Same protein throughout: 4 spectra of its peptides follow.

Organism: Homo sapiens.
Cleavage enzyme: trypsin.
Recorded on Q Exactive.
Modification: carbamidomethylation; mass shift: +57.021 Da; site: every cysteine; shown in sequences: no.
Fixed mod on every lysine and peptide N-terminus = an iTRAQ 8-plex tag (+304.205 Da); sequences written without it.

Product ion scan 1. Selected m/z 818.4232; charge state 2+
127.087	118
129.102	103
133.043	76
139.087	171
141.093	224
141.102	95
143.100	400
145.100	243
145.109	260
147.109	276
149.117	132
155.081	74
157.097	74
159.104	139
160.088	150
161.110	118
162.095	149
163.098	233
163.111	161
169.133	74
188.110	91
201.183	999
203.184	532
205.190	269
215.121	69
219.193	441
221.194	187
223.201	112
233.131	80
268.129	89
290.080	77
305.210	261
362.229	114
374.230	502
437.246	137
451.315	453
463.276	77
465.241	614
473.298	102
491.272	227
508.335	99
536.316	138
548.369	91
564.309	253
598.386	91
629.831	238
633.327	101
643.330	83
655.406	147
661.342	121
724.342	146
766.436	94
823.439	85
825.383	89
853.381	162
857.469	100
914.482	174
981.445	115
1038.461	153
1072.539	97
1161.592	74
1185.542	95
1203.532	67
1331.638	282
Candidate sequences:
- CVCEQGFK (prob. 99%)
What each peak is:
y1: 451.32
y2: 598.39
y3: 655.41
y6: 1072.54
b1: 465.24
b2: 564.31
b3: 724.34
b4: 853.38
b5: 981.45
b6: 1038.46
b7: 1185.54
y4-NH3: 766.44
a1: 437.25
a2: 536.32
a4: 825.38
imm. C(cam): 133.04
whole tag: 305.21

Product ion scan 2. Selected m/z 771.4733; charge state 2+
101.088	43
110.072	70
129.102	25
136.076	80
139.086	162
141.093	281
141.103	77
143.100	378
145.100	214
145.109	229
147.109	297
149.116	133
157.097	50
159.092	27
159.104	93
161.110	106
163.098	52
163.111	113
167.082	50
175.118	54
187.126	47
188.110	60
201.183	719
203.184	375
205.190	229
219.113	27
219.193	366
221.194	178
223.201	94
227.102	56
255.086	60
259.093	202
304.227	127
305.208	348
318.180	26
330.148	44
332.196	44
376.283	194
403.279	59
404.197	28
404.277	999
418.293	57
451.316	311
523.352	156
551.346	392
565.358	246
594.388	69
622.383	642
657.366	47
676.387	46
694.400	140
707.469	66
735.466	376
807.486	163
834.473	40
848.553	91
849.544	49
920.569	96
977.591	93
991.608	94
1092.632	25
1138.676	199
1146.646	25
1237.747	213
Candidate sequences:
- VFAILENK (prob. 99%)
What each peak is:
y1: 451.32
y2: 565.36
y3: 694.40
y4: 807.49
y5: 920.57
y6: 991.61
y7: 1138.68
b1: 404.28
b2: 551.35
b3: 622.38
b4: 735.47
b5: 848.55
b6: 977.59
y3-H2O: 676.39
a1: 376.28
a2: 523.35
a3: 594.39
a4: 707.47
int. FA: 219.11
int. FAI: 332.20
whole tag: 305.21

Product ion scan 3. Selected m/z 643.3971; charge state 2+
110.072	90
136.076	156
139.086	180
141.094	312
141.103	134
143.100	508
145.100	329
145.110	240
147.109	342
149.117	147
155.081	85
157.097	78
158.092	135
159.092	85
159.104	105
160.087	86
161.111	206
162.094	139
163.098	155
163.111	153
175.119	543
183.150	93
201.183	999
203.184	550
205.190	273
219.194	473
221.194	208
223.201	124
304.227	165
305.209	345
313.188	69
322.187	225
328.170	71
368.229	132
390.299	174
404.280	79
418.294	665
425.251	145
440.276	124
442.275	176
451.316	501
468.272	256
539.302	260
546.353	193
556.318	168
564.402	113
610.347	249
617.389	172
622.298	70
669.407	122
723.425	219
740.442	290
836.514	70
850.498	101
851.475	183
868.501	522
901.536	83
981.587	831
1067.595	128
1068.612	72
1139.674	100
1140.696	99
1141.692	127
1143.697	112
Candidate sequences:
- IQALNGPLR (prob. 99%)
What each peak is:
y1: 175.12
y4: 442.28
y5: 556.32
y6: 669.41
y7: 740.44
y8: 868.50
b1: 418.29
b2: 546.35
b3: 617.39
b6: 901.54
y1-NH3: 158.09
y3-NH3: 368.23
y4-NH3: 425.25
y8-NH3: 851.48
a1: 390.30
int. QAL: 313.19
whole tag: 305.21

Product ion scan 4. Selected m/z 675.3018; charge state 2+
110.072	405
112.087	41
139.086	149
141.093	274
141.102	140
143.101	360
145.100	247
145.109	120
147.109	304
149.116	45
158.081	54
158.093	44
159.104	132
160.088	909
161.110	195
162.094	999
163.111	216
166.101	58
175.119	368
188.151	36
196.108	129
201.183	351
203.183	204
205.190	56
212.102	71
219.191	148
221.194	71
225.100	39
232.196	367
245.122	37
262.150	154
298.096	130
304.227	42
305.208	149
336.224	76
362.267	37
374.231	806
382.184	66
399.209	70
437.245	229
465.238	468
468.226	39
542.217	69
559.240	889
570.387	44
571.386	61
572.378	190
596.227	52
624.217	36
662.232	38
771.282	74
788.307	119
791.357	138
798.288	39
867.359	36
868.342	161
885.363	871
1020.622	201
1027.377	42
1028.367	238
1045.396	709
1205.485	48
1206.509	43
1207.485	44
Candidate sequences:
- CPNDCHSR (prob. 99%)
What each peak is:
y1: 175.12
y2: 262.15
y3: 399.21
y4: 559.24
y6: 788.31
y7: 885.36
b1: 465.24
b4: 791.36
y1-NH3: 158.09
y2-NH3: 245.12
y3-NH3: 382.18
y4-NH3: 542.22
y6-NH3: 771.28
y7-H2O: 867.36
y7-NH3: 868.34
a1: 437.25
int. PNDCH: 624.22
imm. H: 110.07
imm. R-NH3: 112.09

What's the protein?
Tenascin (TNC, P24821).